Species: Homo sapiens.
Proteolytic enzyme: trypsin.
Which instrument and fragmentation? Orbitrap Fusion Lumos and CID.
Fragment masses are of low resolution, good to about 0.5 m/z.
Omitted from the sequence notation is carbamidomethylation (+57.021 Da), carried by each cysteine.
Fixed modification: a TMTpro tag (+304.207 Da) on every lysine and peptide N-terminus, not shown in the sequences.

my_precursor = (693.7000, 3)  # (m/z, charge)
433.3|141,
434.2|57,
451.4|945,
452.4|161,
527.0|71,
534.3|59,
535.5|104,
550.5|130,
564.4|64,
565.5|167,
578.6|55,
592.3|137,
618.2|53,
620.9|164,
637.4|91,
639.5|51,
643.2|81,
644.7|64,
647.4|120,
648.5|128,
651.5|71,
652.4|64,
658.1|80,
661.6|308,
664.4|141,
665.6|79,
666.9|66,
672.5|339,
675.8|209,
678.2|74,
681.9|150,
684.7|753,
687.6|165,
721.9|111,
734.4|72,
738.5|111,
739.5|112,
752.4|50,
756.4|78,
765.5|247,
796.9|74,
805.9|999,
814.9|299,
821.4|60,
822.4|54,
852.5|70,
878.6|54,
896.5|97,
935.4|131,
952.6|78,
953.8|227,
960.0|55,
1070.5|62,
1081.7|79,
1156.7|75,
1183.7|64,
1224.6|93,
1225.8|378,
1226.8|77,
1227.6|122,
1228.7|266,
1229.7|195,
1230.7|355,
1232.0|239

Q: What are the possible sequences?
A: YSGAQDSGIGSDSVK (prob. 99%)

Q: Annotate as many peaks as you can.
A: y1-H2O (433.3); y1-H2O isotope (434.2); y1 (451.4); y1 isotope (452.4); y2 (550.5); b9++ (592.3); b10++ (620.9); y3 (637.4); b11++ (664.4); b12++ (721.9); y4 (752.4); b13-H2O++ (756.4); b13++ (765.5); b14-H2O++ or y14++ (805.9); b14++ (814.9); y5-H2O (821.4); y6-H2O (878.6); y6 (896.5); b8 (1070.5); b9 (1183.7)

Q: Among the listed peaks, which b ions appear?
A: b8, b9, b10, b11, b12, b13 and b14.

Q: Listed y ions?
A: y1, y2, y3, y4 and y6.